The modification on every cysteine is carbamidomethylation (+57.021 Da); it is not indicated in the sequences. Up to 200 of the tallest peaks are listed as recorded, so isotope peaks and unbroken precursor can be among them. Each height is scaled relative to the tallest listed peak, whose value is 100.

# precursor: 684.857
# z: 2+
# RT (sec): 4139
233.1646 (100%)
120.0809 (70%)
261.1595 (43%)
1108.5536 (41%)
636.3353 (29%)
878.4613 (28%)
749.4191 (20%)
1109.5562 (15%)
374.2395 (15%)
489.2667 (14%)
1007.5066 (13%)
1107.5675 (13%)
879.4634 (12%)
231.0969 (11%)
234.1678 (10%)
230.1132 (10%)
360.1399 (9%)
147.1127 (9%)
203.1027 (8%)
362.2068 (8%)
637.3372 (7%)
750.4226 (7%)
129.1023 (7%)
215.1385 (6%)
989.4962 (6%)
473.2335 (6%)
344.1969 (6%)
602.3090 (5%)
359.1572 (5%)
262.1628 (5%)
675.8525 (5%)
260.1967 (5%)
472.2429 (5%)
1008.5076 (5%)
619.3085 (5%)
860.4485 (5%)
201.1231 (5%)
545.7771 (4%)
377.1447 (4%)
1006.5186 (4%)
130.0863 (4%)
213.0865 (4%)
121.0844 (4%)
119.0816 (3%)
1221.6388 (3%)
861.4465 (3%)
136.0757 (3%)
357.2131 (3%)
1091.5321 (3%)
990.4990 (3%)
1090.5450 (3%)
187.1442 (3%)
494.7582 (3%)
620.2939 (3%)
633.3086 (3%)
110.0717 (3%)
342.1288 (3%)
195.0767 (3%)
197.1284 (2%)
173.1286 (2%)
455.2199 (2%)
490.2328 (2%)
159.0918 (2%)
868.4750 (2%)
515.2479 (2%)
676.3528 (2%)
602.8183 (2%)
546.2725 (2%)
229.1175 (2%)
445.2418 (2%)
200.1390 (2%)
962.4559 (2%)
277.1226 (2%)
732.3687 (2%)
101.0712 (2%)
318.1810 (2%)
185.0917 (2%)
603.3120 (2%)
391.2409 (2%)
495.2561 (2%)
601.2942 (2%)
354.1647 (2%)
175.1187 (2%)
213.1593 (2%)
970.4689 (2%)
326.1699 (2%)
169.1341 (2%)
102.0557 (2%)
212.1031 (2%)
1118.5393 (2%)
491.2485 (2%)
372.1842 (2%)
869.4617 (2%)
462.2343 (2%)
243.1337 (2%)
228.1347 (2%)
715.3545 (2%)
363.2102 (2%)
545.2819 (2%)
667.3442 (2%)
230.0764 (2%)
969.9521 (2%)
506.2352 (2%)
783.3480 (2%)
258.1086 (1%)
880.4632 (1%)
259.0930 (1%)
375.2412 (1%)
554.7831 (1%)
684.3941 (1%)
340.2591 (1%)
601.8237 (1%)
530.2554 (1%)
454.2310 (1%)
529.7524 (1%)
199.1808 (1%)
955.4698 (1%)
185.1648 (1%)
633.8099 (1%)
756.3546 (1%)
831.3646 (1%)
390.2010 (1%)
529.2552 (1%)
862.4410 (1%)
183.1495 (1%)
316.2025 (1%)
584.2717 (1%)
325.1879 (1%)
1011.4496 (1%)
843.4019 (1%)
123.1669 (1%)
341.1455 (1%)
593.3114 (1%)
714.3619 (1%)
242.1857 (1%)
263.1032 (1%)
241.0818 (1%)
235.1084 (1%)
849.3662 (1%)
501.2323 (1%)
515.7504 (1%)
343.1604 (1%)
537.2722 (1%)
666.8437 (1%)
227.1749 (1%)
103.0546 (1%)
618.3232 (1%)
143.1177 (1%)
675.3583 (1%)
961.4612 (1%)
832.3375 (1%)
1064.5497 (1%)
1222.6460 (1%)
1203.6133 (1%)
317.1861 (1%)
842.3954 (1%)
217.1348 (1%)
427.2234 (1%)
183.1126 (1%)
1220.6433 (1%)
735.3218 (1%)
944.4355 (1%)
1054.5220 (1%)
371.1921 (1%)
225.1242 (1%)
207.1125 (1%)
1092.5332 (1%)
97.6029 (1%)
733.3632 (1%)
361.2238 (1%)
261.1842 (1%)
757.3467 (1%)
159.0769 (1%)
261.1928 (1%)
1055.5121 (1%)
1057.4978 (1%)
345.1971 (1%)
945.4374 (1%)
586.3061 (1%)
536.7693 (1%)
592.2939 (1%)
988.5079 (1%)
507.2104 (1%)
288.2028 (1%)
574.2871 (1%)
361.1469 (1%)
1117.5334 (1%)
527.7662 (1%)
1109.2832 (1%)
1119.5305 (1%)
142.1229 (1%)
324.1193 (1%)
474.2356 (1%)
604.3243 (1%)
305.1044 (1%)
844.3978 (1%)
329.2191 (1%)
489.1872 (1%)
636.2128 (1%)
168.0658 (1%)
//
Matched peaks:
102.0557 → immonium E
120.0809 → immonium F
121.0844 → immonium F M+1
129.1023 → y1-H2O
130.0863 → y1-NH3
147.1127 → y1
187.1442 → int(LT-CO)
197.1284 → int(LT-H2O)
200.1390 → int(NL-CO)
203.1027 → int(TQ[Deamidated]-CO)
213.0865 → int(TQ[Deamidated]-H2O)
215.1385 → int(LT)
225.1242 → int(EI-H2O)
228.1347 → int(NL)
230.0764 → int(DN)
231.0969 → int(TQ[Deamidated])
233.1646 → a2
234.1678 → a2 M+1
235.1084 → int(FD-CO)
241.0818 → int(Q[Deamidated]E-H2O)
242.1857 → y2-H2O
243.1337 → int(EI)
259.0930 → int(Q[Deamidated]E)
260.1967 → y2
261.1595 → b2
262.1628 → b2 M+1
263.1032 → int(FD)
342.1288 → int(TQ[Deamidated]E-H2O)
343.1604 → int(DNL)
344.1969 → b3-H2O
345.1971 → b3-H2O M+1
357.2131 → y3-NH3
360.1399 → int(TQ[Deamidated]E)
361.1469 → int(TQ[Deamidated]E) M+1
362.2068 → b3
363.2102 → b3 M+1
374.2395 → y3
375.2412 → y3 M+1
377.1447 → int(FDN)
390.2010 → int(EIF)
472.2429 → y4-NH3
489.2667 → y4
490.2328 → int(IFDN)
491.2485 → b4
545.7771 → y9-H2O 2+
554.7831 → y9 2+
592.2939 → a5
618.3232 → y5-H2O
619.3085 → y5-NH3
620.2939 → b5
636.3353 → y5
637.3372 → y5 M+1
675.8525 → prec-H2O 2+
676.3528 → prec-H2O 2+ M+1
749.4191 → y6
750.4226 → y6 M+1
860.4485 → y7-H2O
861.4465 → y7-H2O M+1
878.4613 → y7
879.4634 → y7 M+1
880.4632 → y7 M+2
989.4962 → y8-H2O
990.4990 → y8-H2O M+1
1007.5066 → y8
1008.5076 → y8 M+1
1090.5450 → y9-H2O
1091.5321 → y9-NH3
1092.5332 → y9-NH3 M+1
1108.5536 → y9
1109.5562 → y9 M+1
1221.6388 → y10
1222.6460 → y10 M+1
Putative peptide: FLTQ[Deamidated]EIFDNLK [0.99]
Monoisotopic mass: 1367.6973 Da; Matched intensity: 75%; Bond coverage: 10 of 10; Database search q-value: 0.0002; Organism: Psylliodes chrysocephalus

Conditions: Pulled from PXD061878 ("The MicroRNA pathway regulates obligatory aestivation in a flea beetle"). Material from Psylliodes chrysocephalus was analysed. The sample: material: whole body, adult females (pool of 4). The sample was digested using trypsin. Fragmentation was carried out by HCD, with Q Exactive as the instrument.